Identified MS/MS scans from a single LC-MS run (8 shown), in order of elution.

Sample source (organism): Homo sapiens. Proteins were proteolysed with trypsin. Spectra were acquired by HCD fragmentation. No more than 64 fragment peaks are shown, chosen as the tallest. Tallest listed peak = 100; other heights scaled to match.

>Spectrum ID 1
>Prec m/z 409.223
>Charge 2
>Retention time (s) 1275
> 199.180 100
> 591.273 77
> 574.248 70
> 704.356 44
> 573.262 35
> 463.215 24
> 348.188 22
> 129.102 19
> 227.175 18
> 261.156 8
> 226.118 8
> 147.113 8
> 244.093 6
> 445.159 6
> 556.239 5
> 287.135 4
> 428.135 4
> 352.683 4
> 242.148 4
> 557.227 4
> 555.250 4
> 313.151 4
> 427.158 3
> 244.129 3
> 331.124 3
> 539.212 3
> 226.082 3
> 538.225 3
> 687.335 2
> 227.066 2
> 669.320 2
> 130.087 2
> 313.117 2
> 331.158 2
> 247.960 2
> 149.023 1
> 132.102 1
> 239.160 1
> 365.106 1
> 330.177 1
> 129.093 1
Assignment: IIQDSNK - 95%
Calculated monoisotopic mass: 816.4341 Da | Cleavages seen: 6 of 6 | Observed mass: 816.431 Da | Order taken from the database: none
Fragment ions: 147.11 = y1 | 261.16 = y2 | 348.19 = y3 | 463.22 = y4 | 591.27 = y5 | 704.36 = y6 | 352.68 = y6^2 | 227.18 = b2 | 129.10 = y1-H2O | 130.09 = y1-NH3 | 244.13 = y2-NH3 | 330.18 = y3-H2O | 331.16 = y3-NH3 | 573.26 = y5-H2O | 574.25 = y5-NH3 | 287.14 = y5-H2O^2 | 687.34 = y6-NH3 | 199.18 = a2 | 242.15 = int(IQ) | 244.09 = int(QD) | 331.12 = int(QDS)

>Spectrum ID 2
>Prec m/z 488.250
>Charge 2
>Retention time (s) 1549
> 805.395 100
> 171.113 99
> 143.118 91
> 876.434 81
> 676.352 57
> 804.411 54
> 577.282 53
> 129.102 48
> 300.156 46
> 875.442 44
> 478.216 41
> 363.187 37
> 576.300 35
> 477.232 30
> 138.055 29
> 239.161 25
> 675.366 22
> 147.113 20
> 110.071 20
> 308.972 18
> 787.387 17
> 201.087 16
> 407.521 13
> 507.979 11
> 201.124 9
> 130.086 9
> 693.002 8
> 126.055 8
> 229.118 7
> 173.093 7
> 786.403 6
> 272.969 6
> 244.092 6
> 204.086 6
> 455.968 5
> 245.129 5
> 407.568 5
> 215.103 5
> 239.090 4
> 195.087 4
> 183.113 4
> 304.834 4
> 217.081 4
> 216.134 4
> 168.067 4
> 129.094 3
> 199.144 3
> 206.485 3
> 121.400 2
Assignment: VAEVVN(deam)SEK - 90%
Calculated monoisotopic mass: 974.4920 Da | Cleavages seen: 7 of 8 | Source protein: Dedicator of cytokinesis protein 10 (DOCK10, Q96BY6) | Observed mass: 974.485 Da | Order taken from the database: S7-E8
Fragment ions: 147.11 = y1 | 363.19 = y3 | 478.22 = y4 | 577.28 = y5 | 676.35 = y6 | 805.40 = y7 | 876.43 = y8 | 171.11 = b2 | 300.16 = b3 | 129.10 = y1-H2O | 130.09 = y1-NH3 | 787.39 = y7-H2O | 143.12 = a2 | 173.09 = int(AE-CO) | 199.14 = int(VV) | 201.09 = int(AE) | 201.12 = int(EV-CO) | 215.10 = int(VN(deam)) | 217.08 = int(SE) | 229.12 = int(EV)

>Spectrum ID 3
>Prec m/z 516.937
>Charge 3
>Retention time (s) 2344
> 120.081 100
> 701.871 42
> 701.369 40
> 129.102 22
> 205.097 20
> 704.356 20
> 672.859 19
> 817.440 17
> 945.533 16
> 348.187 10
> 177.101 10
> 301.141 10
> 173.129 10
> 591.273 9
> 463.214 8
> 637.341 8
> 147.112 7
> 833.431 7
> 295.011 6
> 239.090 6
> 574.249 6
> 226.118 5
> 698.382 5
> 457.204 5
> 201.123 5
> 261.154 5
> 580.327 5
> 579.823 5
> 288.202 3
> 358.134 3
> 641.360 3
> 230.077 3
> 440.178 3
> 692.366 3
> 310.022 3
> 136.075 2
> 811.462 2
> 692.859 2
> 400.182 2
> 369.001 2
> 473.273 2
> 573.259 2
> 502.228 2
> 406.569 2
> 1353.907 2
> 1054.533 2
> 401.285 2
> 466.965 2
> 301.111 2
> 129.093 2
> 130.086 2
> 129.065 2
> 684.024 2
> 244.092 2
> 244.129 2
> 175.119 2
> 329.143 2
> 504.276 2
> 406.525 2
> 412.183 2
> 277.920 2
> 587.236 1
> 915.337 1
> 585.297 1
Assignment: FGADNVKIIQDSNK - 99%
Calculated monoisotopic mass: 1547.7944 Da | Cleavages seen: 12 of 13 | Source protein: Dedicator of cytokinesis protein 10 (DOCK10, Q96BY6) | Observed mass: 1547.789 Da | Order taken from the database: N5-V6
Fragment ions: 147.11 = y1 | 261.15 = y2 | 348.19 = y3 | 463.21 = y4 | 591.27 = y5 | 704.36 = y6 | 817.44 = y7 | 945.53 = y8 | 473.27 = y8^2 | 579.82 = y10^2 | 637.34 = y11^2 | 672.86 = y12^2 | 701.37 = y13^2 | 205.10 = b2 | 129.10 = y1-H2O | 130.09 = y1-NH3 | 244.13 = y2-NH3 | 573.26 = y5-H2O | 574.25 = y5-NH3 | 692.37 = y13-H2O^2 | 177.10 = a2 | 129.07 = int(GA) | 230.08 = int(DN) | 244.09 = int(QD) | 301.11 = int(ADN) | 329.14 = int(DNV) | 358.13 = int(GADN) | 400.18 = int(ADNV) | 120.08 = imm F | 580.33 = y10^2 iso1 | 701.87 = y13^2 iso1

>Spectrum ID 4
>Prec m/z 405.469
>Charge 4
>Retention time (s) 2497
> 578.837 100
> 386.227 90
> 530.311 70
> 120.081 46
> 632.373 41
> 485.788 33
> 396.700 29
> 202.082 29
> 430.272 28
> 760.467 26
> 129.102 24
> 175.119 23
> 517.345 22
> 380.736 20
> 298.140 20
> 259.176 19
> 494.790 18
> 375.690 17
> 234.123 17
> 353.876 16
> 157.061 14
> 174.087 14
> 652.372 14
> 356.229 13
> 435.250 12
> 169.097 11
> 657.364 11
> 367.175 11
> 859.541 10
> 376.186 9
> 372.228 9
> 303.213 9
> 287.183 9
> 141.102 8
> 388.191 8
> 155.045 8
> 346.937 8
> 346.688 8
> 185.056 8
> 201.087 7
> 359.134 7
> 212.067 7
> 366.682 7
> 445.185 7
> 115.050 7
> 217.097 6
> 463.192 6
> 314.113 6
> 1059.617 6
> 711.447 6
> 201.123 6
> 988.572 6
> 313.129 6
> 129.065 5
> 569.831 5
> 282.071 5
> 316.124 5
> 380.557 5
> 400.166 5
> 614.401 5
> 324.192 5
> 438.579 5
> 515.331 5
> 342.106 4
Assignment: NSNFPAEVKDLTKR - 99%
Calculated monoisotopic mass: 1617.8475 Da | Cleavages seen: 11 of 13 | Source protein: Dedicator of cytokinesis protein 10 (DOCK10, Q96BY6) | Observed mass: 1617.847 Da | Order taken from the database: N1-S2, L11-T12
Fragment ions: 175.12 = y1 | 303.21 = y2 | 517.35 = y4 | 259.18 = y4^2 | 632.37 = y5 | 760.47 = y6 | 380.74 = y6^2 | 859.54 = y7 | 430.27 = y7^2 | 287.18 = y7^3 | 988.57 = y8 | 494.79 = y8^2 | 1059.62 = y9 | 530.31 = y9^2 | 353.88 = y9^3 | 578.84 = y10^2 | 386.23 = y10^3 | 652.37 = y11^2 | 435.25 = y11^3 | 202.08 = b2 | 316.12 = b3 | 463.19 = b4 | 372.23 = y6-NH3^2 | 485.79 = y8-H2O^2 | 569.83 = y10-H2O^2 | 185.06 = b2-NH3 | 445.19 = b4-H2O | 174.09 = a2 | 141.10 = int(PA-CO) | 169.10 = int(PA) | 201.09 = int(AE) | 298.14 = int(PAE) | 120.08 = imm F

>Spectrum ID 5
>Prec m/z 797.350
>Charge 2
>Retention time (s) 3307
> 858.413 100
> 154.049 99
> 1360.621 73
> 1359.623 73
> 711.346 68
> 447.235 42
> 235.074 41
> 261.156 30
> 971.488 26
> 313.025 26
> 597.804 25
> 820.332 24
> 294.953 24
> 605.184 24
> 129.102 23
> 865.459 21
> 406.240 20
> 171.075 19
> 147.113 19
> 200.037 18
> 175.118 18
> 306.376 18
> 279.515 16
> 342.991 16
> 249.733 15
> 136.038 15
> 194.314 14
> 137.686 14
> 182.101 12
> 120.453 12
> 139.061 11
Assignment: SM(ox)SDDALFTYWNK - 99%
Calculated monoisotopic mass: 1592.6817 Da | Cleavages seen: 6 of 12 | Source protein: Dedicator of cytokinesis protein 9 (DOCK9, Q9BZ29) | Observed mass: 1592.685 Da | Order taken from the database: S1-M2, S3-L7, T9-Y10
Fragment ions: 147.11 = y1 | 261.16 = y2 | 447.24 = y3 | 711.35 = y5 | 858.41 = y6 | 1359.62 = y11 | 235.07 = b2 | 129.10 = y1-H2O | 171.08 = b2-CH4SO | 605.18 = b6-H2O | 1360.62 = y11 iso1

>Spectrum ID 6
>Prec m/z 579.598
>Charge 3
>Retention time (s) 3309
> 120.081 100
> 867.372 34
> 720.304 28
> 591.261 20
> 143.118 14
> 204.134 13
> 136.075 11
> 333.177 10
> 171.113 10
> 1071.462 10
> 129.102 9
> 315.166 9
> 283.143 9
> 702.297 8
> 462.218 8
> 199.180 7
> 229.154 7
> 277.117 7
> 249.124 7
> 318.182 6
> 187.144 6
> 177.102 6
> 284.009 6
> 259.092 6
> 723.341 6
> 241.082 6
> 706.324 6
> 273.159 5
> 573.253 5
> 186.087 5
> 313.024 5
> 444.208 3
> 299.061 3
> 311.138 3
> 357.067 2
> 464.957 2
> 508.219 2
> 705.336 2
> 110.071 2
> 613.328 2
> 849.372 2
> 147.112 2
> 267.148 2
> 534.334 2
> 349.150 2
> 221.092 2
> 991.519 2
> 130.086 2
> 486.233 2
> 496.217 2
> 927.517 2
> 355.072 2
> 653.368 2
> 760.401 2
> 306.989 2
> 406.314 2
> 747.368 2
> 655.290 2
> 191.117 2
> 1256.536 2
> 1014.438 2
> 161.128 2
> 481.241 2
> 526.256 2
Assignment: VAFYGQGFFEEEEGK - 99%
Calculated monoisotopic mass: 1735.7730 Da | Cleavages seen: 12 of 14 | Source protein: Dedicator of cytokinesis protein 10 (DOCK10, Q96BY6) | Observed mass: 1735.772 Da | Order taken from the database: V1-A2, G5-Q6
Fragment ions: 147.11 = y1 | 204.13 = y2 | 333.18 = y3 | 462.22 = y4 | 591.26 = y5 | 720.30 = y6 | 867.37 = y7 | 1014.44 = y8 | 1071.46 = y9 | 1256.54 = y11 | 171.11 = b2 | 318.18 = b3 | 481.24 = b4 | 723.34 = b7 | 129.10 = y1-H2O | 130.09 = y1-NH3 | 315.17 = y3-H2O | 444.21 = y4-H2O | 573.25 = y5-H2O | 702.30 = y6-H2O | 849.37 = y7-H2O | 705.34 = b7-H2O | 706.32 = b7-NH3 | 143.12 = a2 | 186.09 = int(GQ) | 221.09 = int(YG) | 241.08 = int(EE-H2O) | 249.12 = int(FE-CO) | 259.09 = int(EE) | 277.12 = int(FE) | 283.14 = int(FY-CO) | 311.14 = int(FY) | 349.15 = int(YGQ) | 496.22 = int(FYGQ) | 120.08 = imm F | 136.08 = imm Y

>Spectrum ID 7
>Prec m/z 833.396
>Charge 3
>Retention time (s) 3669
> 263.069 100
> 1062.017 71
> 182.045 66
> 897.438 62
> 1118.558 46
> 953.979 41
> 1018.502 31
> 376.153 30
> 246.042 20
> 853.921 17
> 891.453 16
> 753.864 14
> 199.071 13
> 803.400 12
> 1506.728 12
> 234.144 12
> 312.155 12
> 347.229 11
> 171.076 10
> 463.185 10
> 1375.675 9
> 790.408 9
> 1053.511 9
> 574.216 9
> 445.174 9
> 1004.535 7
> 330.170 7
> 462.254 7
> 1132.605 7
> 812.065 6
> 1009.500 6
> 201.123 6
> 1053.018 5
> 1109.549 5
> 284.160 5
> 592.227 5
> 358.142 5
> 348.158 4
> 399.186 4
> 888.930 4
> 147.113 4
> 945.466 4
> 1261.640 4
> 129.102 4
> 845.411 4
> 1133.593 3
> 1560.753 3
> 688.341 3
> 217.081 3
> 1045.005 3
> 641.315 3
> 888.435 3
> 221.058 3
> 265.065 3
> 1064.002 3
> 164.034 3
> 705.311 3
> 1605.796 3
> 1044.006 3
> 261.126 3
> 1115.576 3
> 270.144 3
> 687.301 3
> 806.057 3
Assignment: DM(ox)LSELSTVMNEQITGRDDLSK - 99%
Calculated monoisotopic mass: 2497.1676 Da | Cleavages seen: 17 of 21 | Source protein: Dedicator of cytokinesis protein 10 (DOCK10, Q96BY6) | Observed mass: 2497.166 Da | Order taken from the database: D1-M2, E12-Q13, G16-D18
Fragment ions: 147.11 = y1 | 234.14 = y2 | 347.23 = y3 | 462.25 = y4 | 790.41 = y7 | 891.45 = y8 | 1004.54 = y9 | 1261.64 = y11 | 1375.68 = y12 | 688.34 = y12^2 | 1506.73 = y13 | 753.86 = y13^2 | 1605.80 = y14 | 803.40 = y14^2 | 853.92 = y15^2 | 897.44 = y16^2 | 953.98 = y17^2 | 1018.50 = y18^2 | 1062.02 = y19^2 | 1118.56 = y20^2 | 263.07 = b2 | 376.15 = b3 | 463.19 = b4 | 592.23 = b5 | 705.31 = b6 | 129.10 = y1-H2O | 1115.58 = y10-NH3 | 845.41 = y15-NH3^2 | 888.44 = y16-H2O^2 | 888.93 = y16-NH3^2 | 945.47 = y17-NH3^2 | 1009.50 = y18-H2O^2 | 1053.02 = y19-H2O^2 | 1053.51 = y19-NH3^2 | 1109.55 = y20-H2O^2 | 199.07 = b2-CH4SO | 312.16 = b3-CH4SO | 358.14 = b3-H2O | 399.19 = b4-CH4SO | 445.17 = b4-H2O | 574.22 = b5-H2O | 641.32 = b6-CH4SO | 687.30 = b6-H2O | 348.16 = a3 | 812.07 = prec-CH4SO^3 | 201.12 = int(LS) | 217.08 = int(SE) | 261.13 = int(M(ox)L)

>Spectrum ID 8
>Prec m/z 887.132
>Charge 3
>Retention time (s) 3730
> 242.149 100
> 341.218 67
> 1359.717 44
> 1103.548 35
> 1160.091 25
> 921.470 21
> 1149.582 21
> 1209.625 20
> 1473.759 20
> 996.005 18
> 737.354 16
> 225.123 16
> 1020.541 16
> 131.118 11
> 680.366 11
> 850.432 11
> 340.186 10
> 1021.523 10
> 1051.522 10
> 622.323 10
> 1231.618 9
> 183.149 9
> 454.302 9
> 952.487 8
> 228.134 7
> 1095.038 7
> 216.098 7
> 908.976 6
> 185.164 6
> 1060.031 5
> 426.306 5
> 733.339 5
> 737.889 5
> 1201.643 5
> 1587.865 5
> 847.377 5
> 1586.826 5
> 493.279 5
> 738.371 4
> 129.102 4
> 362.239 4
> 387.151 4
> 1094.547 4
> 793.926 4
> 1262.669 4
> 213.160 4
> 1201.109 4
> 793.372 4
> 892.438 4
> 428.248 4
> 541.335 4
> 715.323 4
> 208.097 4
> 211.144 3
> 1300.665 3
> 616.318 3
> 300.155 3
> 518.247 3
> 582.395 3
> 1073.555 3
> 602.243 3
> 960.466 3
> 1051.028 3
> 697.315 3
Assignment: IQVISQSSTELNPIEVAIDEMSKK - 99%
Calculated monoisotopic mass: 2658.3786 Da | Cleavages seen: 19 of 23 | Source protein: Dedicator of cytokinesis protein 10 (DOCK10, Q96BY6) | Observed mass: 2658.374 Da | Order taken from the database: I1-Q2, T9-E10, S22-K24
Fragment ions: 362.24 = y3 | 493.28 = y4 | 622.32 = y5 | 737.35 = y6 | 850.43 = y7 | 921.47 = y8 | 1020.54 = y9 | 1149.58 = y10 | 1262.67 = y11 | 1359.72 = y12 | 680.37 = y12^2 | 1473.76 = y13 | 793.93 = y14^2 | 908.98 = y16^2 | 952.49 = y17^2 | 996.01 = y18^2 | 1060.03 = y19^2 | 1103.55 = y20^2 | 1160.09 = y21^2 | 1209.63 = y22^2 | 242.15 = b2 | 341.22 = b3 | 454.30 = b4 | 541.34 = b5 | 1073.56 = b10 | 1300.67 = b12 | 129.10 = y1-H2O | 1051.03 = y19-H2O^2 | 1051.52 = y19-NH3^2 | 1094.55 = y20-H2O^2 | 1095.04 = y20-NH3^2 | 1201.11 = y22-NH3^2 | 225.12 = b2-NH3 | 426.31 = a4 | 183.15 = int(PI-CO) | 185.16 = int(VI-CO) | 211.14 = int(PI) | 213.16 = int(VI) | 216.10 = int(SQ) | 228.13 = int(QV) | 300.16 = int(EVA) | 340.19 = int(PIE) | 428.25 = int(QVIS)